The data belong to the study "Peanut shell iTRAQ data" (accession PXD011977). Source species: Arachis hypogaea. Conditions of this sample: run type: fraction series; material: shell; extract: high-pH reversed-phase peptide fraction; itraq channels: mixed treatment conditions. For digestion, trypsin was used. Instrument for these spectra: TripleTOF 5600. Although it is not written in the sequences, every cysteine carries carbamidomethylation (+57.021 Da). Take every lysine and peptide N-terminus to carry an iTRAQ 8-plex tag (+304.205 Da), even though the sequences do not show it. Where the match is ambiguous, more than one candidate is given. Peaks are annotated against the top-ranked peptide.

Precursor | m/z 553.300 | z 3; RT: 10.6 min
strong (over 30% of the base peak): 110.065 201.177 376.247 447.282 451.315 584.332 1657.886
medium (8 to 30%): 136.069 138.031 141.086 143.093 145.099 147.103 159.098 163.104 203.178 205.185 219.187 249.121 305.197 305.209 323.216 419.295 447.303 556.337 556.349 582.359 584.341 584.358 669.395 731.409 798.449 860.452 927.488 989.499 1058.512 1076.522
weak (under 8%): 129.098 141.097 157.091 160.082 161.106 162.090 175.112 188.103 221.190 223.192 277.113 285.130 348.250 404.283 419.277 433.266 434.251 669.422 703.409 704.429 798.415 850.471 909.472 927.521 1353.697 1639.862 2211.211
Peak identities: 451.315 = y1 +K | 582.359 = y2 +M | 669.395 = y3 +S | 798.415 = y4 +E | 927.488 = y5 +E | 376.247 = b1 +A | 447.282 = b2 +A | 584.341 = b3 +H | 731.409 = b4 +F | 860.452 = b5 +E | 989.499 = b6 +E | 1076.522 = b7 +S | 909.472 = y5-H2O | 1058.512 = b7-H2O | 348.250 = a1 | 419.295 = a2 | 556.349 = a3 | 285.130 = int(HF) | 305.209 = cleaved tag
Peptide call: AAHFEESMK (0.99)
PTMs: only the fixed ones
Chemical formula: C59[13C]14H116N18[15N]2O21S
Calculated monoisotopic mass: 1656.8755 Da
Order not fixed by the main ion series: none